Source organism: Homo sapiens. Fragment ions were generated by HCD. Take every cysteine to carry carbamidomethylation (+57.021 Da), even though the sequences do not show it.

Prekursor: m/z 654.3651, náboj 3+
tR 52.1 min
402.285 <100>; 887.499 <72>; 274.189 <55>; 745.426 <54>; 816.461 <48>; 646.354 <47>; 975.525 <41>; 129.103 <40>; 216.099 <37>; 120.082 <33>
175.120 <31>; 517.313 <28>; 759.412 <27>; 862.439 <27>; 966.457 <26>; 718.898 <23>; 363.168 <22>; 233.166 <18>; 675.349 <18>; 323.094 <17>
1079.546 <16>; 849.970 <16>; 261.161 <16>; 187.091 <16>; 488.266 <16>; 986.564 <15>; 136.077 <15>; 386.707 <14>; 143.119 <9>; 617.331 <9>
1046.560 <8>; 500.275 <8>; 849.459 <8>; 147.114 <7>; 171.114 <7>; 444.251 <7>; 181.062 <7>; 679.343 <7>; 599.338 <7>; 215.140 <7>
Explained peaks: [(147.114, "y1 +K"), (402.285, "y3 +VR"), (517.313, "y4 +D"), (646.354, "y5 +E"), (745.426, "y6 +V"), (816.461, "y7 +A"), (887.499, "y8 +A"), (444.251, "y8²⁺"), (986.564, "y9 +V"), (216.099, "b2 +SQ"), (363.168, "b3 +F"), (862.439, "b7"), (975.525, "b8 +L"), (488.266, "b8²⁺"), (129.103, "y1-H2O"), (143.119, "internal-VA-CO"), (171.114, "internal-VA"), (233.166, "internal-FL-CO"), (261.161, "internal-FL"), (500.275, "internal-LKEE"), (120.082, "Imm-F")]
Possible peptides:
  SQFLKEELVAAVEDVRK - 99%
Modifications: none
Molecular formula: C87H145N23O28
Mass error: +5.4 ppm
Share of listed intensity explained: 67%
Backbone bonds with an ion: 11 of 16
Protein's organism: Homo sapiens
Observed mass: 1960.073 Da